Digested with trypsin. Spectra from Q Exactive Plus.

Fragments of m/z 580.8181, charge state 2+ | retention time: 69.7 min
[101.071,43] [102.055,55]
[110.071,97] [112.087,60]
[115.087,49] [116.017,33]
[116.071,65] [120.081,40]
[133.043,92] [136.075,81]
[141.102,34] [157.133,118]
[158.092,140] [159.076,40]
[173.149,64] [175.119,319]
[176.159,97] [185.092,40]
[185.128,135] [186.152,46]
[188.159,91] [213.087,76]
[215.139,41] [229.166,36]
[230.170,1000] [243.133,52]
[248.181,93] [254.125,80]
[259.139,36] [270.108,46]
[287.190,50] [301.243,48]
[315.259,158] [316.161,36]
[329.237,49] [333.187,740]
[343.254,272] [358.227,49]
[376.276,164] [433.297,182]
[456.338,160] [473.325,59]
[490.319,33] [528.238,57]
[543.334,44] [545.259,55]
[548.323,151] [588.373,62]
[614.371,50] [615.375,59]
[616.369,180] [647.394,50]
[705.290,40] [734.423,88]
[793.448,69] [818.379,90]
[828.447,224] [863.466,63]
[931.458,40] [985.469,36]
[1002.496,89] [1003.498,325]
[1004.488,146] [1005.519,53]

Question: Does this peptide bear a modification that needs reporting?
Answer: Yes. To be listed: a TMT 6/10/11-plex tag on the N-terminus and carbamidomethylation on C3.

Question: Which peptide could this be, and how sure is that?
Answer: [TMT6plex]-LLC[Carbamidomethyl]PDGTR
Assignment confidence: 95%

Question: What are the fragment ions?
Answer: {"230.170": "whole tag", "333.187": "y3", "175.119": "y1", "343.254": "b1", "828.447": "b5", "616.369": "b3", "456.338": "b2", "315.259": "a1", "158.092": "y1-NH3", "133.043": "immonium C(cam)", "818.379": "y7", "588.373": "a3", "112.087": "immonium R-NH3", "528.238": "y5-NH3", "270.108": "int PDG", "705.290": "y6", "316.161": "y3-NH3", "259.139": "y2-NH3"}

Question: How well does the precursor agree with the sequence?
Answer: With a calculated m/z of 580.8184, the error comes to -0.5 ppm.